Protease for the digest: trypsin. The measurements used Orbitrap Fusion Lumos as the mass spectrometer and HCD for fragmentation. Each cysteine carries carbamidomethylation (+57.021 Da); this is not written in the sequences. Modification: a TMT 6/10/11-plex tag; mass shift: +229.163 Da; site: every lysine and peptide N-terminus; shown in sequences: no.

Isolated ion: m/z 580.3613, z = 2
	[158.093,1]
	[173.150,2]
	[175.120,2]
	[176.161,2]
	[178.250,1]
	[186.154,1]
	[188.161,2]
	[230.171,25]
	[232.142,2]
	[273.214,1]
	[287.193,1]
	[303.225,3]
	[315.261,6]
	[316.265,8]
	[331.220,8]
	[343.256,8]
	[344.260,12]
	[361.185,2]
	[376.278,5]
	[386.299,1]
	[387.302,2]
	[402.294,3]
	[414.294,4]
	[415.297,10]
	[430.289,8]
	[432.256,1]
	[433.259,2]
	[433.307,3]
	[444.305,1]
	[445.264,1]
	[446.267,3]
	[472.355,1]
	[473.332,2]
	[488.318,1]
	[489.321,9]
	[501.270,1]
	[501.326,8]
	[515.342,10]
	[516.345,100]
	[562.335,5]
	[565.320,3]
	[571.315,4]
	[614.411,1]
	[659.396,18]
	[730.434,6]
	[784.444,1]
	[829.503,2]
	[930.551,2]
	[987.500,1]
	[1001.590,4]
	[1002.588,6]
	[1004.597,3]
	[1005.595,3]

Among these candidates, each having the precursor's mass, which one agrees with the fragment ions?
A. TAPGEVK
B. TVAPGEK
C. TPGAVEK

Candidate B: TVAPGEK. Per candidate, the matched b and y ions number 4 for A, 8 for B and 4 for C.

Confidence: 98%
Marked peaks: 230.17 is intact tag, 303.23 is a1, 331.22 is b1, 376.28 is y1, 402.29 is a2, 430.29 is b2, 473.33 is a3, 501.33 is b3, 659.40 is y4, 730.43 is y5, 784.44 is b6, 829.50 is y6